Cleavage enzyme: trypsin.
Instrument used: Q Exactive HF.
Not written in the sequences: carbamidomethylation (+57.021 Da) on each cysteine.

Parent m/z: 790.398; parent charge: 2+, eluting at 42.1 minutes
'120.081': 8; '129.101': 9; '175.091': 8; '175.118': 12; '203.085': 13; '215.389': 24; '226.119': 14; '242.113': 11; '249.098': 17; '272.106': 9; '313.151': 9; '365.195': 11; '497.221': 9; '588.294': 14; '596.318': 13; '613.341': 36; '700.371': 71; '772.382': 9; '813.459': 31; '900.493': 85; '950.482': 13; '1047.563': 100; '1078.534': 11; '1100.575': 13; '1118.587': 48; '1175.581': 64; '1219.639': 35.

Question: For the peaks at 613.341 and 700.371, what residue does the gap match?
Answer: A difference of 87.030 is observed; it matches serine (S), residue mass 87.032.

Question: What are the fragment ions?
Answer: y1 +R = 175.118; y6 = 613.341; y7 +S = 700.371; y8 +L = 813.459; y9 +S = 900.493; y10 +F = 1047.563; y11 +A = 1118.587; y12 +T = 1219.639; b2 +MA = 203.085; y6-NH3 = 596.318; y11-H2O = 1100.575; b3-H2O = 272.106; a2 = 175.091; internal-PQ = 226.119; internal-SPQ = 313.151; imm(F) = 120.081

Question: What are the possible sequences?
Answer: MASATAFSLSPQAAAR (confidence 99%)

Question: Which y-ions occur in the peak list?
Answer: y1, y6, y7, y8, y9, y10, y11 and y12.

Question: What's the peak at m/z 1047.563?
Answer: The peak at m/z 1047.563 is assigned to y10, which represents the last 10 residues (FSLSPQAAAR), charge 1+.